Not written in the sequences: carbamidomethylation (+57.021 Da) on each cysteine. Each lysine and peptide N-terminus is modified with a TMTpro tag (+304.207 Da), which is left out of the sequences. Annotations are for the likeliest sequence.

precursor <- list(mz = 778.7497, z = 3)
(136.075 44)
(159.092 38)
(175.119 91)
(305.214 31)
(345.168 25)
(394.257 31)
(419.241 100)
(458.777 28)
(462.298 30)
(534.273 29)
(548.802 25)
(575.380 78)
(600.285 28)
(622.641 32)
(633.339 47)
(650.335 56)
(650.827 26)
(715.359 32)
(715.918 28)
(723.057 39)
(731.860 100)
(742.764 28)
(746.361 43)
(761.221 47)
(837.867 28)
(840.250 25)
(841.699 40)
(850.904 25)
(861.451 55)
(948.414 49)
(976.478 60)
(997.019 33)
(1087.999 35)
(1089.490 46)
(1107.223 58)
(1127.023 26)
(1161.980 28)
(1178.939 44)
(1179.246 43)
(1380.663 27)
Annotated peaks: {"175.119": "y1", "305.214": "whole tag", "419.241": "y3", "462.298": "b1", "534.273": "y4", "575.380": "b2", "633.339": "y5", "861.451": "y7", "976.478": "y8"}
Best candidate: R(cit)LQQTQAQVDEVVDIMR (high)
Mods: citrullination on R1
Intensity explained: 31%
Bond coverage: 8 of 16
Protein: Vesicle-associated membrane protein 2 (VAMP2, P63027)
Residues: 31-47
Precursor neutral mass: 2333.227 Da

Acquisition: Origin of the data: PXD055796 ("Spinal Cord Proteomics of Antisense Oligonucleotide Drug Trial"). The sample originates from Homo sapiens. Sample details: run type: fraction series; material: spinal cord tissue; extract: high-pH reversed-phase peptide fraction; fraction: 58. The sample was digested using trypsin. Acquisition details: instrument Orbitrap Astral, fragmentation HCD.